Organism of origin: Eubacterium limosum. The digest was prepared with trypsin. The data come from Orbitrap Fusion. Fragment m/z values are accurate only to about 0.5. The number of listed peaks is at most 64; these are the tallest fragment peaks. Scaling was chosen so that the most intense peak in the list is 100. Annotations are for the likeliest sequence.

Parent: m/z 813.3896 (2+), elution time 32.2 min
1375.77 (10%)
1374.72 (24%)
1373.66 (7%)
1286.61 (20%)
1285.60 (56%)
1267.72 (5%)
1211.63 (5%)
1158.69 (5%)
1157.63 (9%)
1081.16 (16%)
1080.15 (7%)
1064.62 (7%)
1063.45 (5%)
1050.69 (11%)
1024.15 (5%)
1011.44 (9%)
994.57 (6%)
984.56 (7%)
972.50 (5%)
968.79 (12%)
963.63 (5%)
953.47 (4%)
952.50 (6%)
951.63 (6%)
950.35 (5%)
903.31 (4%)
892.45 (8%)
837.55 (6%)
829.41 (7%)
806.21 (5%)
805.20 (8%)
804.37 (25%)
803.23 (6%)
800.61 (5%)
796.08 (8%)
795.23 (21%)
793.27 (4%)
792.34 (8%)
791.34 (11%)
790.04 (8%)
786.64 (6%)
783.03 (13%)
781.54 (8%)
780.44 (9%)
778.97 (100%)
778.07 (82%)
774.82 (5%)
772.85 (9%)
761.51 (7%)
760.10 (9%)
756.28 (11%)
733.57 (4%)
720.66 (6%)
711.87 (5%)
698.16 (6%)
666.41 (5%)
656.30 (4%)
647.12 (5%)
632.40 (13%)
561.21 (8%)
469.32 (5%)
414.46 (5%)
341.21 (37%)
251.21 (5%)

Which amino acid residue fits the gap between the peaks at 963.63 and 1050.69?
Spacing 87.06 -> serine (S), residue mass 87.03.

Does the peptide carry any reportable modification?
Yes. Present: carbamidomethylation on C2.

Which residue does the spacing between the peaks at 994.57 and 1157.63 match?
The separation is 163.06, consistent with tyrosine (Y) at residue mass 163.06.

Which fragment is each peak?
778.07 -> y13++ | 1285.60 -> b11 | 341.21 -> y3 | 804.37 -> prec-H2O++ | 1286.61 -> b11 isotope | 632.40 -> y5 | 1050.69 -> y9 | 1157.63 -> b10 | 892.45 -> y7 | 829.41 -> b8-H2O | 761.51 -> y6-H2O | 994.57 -> b9 | 469.32 -> y4 | 1267.72 -> b11-H2O | 1158.69 -> b10 isotope | 963.63 -> y8

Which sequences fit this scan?
AC[+57.0215]WSASALFYQPPK
P(correct): 99%
Also possible: n/a